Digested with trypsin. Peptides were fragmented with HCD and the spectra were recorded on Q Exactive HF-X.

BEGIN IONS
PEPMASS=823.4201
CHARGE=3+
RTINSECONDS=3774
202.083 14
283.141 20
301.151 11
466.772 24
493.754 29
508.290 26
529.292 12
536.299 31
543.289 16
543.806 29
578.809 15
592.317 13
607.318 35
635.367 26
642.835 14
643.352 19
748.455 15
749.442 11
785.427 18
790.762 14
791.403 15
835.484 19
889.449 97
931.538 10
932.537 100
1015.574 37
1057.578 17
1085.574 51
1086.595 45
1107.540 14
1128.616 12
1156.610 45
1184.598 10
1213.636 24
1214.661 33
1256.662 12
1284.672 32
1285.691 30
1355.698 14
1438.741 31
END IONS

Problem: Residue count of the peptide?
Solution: 23 residues.

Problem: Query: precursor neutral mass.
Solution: By the relation M = (m/z − 1.00728) × 3, M is 2467.238 Da.

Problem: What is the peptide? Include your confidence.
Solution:
  NSVER[Label:13C(6)]PAEPVAGAAT[Phospho]PSLVEQQK[Label:2H(4)] 99%

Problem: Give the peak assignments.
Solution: y4 = 536.299 | y5 +V = 635.367 | y6 +L = 748.455 | y7 +S = 835.484 | y8 +P = 932.537 | y8++ = 466.772 | y10 +AT[Phospho] = 1184.598 | b2 +NS = 202.083 | b3 +V = 301.151 | b5 +ER[Label:13C(6)] = 592.317 | b8 +PAE = 889.449 | b9++ +P = 493.754 | b10 +V = 1085.574 | b10++ = 543.289 | b11 +A = 1156.610 | b11++ = 578.809 | b12 +G = 1213.636 | b12++ = 607.318 | b13 +A = 1284.672 | b13++ = 642.835 | b14 +A = 1355.698 | y9-H3PO4 = 1015.574 | y9-H3PO4++ = 508.290 | y10-H3PO4++ = 543.806 | y12-H3PO4 = 1214.661 | y13-H3PO4++ = 643.352 | y22-H3PO4++ = 1128.616 | b3-H2O = 283.141 | b15-H3PO4 = 1438.741 | a10 = 1057.578 | prec-H3PO4+++ = 790.762

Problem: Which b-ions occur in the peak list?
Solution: b2, b3, b5, b8, b9, b10, b11, b12, b13 and b14.

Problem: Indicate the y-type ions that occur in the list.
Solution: y4, y5, y6, y7, y8 and y10.

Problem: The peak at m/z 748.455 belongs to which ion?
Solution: It is y6 at m/z 748.455: the last 6 residues (LVEQQK), charge 1+.

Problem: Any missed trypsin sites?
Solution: No missed cleavages.